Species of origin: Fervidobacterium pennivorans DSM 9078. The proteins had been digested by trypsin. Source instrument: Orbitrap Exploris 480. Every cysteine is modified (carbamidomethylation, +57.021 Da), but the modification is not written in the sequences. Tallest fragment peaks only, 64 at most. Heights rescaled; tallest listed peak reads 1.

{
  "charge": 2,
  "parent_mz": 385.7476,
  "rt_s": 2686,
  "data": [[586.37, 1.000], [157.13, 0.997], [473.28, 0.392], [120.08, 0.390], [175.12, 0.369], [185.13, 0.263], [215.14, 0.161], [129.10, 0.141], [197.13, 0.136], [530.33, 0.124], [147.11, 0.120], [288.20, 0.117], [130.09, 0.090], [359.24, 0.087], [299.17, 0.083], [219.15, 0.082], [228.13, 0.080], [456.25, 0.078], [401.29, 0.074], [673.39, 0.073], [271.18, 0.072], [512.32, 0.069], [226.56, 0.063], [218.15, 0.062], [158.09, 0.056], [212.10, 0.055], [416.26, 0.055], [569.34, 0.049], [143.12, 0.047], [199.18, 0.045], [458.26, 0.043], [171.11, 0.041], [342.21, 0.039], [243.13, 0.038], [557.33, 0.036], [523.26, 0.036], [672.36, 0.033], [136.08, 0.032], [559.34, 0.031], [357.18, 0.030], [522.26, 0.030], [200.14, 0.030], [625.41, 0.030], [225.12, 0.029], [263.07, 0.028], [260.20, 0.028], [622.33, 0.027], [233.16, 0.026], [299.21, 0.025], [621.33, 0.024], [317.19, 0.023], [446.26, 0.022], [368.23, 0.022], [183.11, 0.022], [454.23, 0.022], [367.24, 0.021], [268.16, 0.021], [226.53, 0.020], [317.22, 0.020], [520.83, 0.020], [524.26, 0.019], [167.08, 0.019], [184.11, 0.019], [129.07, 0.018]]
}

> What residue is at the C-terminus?
It is arginine (R).

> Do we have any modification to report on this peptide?
None.

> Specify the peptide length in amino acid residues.
A total of 7 residues.

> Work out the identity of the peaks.
| m/z | ion |
|---|---|
| 175.12 | y1 |
| 288.20 | y2 |
| 359.24 | y3 |
| 473.28 | y4 |
| 586.37 | y5 |
| 185.13 | b2 |
| 158.09 | y1-NH3 |
| 271.18 | y2-NH3 |
| 342.21 | y3-NH3 |
| 456.25 | y4-NH3 |
| 569.34 | y5-NH3 |
| 157.13 | a2 |
| 200.14 | int LN-CO |
| 228.13 | int LN |
| 299.17 | int LNA |

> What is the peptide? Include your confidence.
AILNALR - almost certain, 98%